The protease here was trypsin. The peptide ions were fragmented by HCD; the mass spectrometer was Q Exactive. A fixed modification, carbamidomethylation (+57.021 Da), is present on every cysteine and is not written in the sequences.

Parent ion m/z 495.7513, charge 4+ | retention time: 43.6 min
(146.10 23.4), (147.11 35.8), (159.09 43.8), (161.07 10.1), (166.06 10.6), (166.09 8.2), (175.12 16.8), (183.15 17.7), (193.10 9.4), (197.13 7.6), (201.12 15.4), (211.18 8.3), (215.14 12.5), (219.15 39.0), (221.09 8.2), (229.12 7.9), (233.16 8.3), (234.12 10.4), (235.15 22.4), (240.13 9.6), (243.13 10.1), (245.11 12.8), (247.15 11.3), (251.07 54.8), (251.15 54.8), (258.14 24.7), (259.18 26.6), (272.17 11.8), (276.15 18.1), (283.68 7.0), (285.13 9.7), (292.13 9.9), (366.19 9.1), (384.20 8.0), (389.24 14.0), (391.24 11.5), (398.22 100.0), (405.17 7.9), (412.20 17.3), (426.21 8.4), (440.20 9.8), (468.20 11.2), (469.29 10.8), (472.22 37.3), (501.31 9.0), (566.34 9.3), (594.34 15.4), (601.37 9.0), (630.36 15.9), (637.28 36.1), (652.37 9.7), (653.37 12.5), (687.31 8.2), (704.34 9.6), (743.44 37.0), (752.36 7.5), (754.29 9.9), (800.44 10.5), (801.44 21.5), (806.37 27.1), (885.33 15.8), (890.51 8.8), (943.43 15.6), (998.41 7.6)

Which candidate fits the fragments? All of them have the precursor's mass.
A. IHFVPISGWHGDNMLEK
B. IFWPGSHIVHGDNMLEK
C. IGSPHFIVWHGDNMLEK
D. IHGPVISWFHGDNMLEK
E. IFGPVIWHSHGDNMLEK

Result: A, IHFVPISGWHGDNMLEK. Matched ions (b and y): 10 for A, 6 for B, 7 for C, 7 for D and 6 for E.

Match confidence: near certain
Explained peaks:
147.11,y1
159.09,immonium W
251.15,b2
258.14,y2-H2O
276.15,y2
384.20,int(HFV)
389.24,y3
398.22,b3
468.20,int(SGWH)
472.22,y8++
566.34,a5
594.34,b5
637.28,y11++
806.37,y7
943.43,y8